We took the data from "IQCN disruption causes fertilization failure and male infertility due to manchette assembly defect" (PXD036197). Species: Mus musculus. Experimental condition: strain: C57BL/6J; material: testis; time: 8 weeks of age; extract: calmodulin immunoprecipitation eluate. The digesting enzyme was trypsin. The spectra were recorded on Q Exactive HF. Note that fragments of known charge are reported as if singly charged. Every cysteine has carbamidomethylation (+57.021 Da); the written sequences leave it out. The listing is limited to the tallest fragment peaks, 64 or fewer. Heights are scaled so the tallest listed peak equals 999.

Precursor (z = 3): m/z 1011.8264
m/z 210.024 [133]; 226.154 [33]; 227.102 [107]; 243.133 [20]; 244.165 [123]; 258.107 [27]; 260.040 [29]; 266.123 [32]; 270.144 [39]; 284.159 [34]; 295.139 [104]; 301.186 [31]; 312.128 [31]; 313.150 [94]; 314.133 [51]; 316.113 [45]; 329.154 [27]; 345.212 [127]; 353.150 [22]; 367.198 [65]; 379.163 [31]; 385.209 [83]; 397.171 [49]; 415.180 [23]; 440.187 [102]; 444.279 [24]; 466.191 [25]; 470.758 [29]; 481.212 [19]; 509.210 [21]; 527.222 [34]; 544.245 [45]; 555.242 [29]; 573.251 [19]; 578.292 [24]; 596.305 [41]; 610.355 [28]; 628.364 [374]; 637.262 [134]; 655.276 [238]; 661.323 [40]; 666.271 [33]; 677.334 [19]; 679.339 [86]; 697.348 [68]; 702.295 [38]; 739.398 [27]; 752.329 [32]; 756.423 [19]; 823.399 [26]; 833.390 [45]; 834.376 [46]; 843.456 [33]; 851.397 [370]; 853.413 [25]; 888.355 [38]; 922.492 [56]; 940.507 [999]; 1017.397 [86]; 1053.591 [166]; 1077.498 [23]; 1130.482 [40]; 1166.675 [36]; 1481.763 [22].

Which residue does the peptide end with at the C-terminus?
That is lysine (K).

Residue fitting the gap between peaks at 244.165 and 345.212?
The gap equals 101.047 and corresponds to threonine (T), which has a residue mass of 101.048.

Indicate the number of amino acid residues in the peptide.
29 amino acid residues.

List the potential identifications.
SSHQSQPVPESTSAEGEELLPSQPSVTPK - 99%

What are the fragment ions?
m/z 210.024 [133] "n/a"; 226.154 [33] "y2-H2O"; 227.102 [107] "int(PE)"; 243.133 [20] "int(EL)"; 244.165 [123] "y2"; 258.107 [27] "int(AEG)"; 260.040 [29] "n/a"; 266.123 [32] "int(HQ)"; 270.144 [39] "n/a"; 284.159 [34] "int(PSV)"; 295.139 [104] "int(SQP-H2O)"; 301.186 [31] "n/a"; 312.128 [31] "b3"; 313.150 [94] "int(SQP)"; 314.133 [51] "int(PES)"; 316.113 [45] "int(EGE)"; 329.154 [27] "n/a"; 345.212 [127] "y3"; 353.150 [22] "n/a"; 367.198 [65] "n/a"; 379.163 [31] "n/a"; 385.209 [83] "int(PSVT)"; 397.171 [49] "n/a"; 415.180 [23] "int(PEST)"; 440.187 [102] "b4"; 444.279 [24] "y4"; 466.191 [25] "n/a"; 470.758 [29] "y9++"; 481.212 [19] "int(HQSQ)"; 509.210 [21] "b5-H2O"; 527.222 [34] "b5"; 544.245 [45] "n/a"; 555.242 [29] "n/a"; 573.251 [19] "int(PESTSA)"; 578.292 [24] "n/a"; 596.305 [41] "int(PSQPSV)"; 610.355 [28] "y6-H2O"; 628.364 [374] "y6"; 637.262 [134] "b6-H2O"; 655.276 [238] "b6"; 661.323 [40] "n/a"; 666.271 [33] "n/a"; 677.334 [19] "n/a"; 679.339 [86] "n/a"; 697.348 [68] "n/a"; 702.295 [38] "n/a"; 739.398 [27] "y7-NH3"; 752.329 [32] "b7"; 756.423 [19] "y7"; 823.399 [26] "a8"; 833.390 [45] "b8-H2O"; 834.376 [46] "b8-NH3"; 843.456 [33] "y8"; 851.397 [370] "b8"; 853.413 [25] "n/a"; 888.355 [38] "n/a"; 922.492 [56] "y9-H2O"; 940.507 [999] "y9"; 1017.397 [86] "n/a"; 1053.591 [166] "y10"; 1077.498 [23] "b10"; 1130.482 [40] "n/a"; 1166.675 [36] "y11"; 1481.763 [22] "n/a".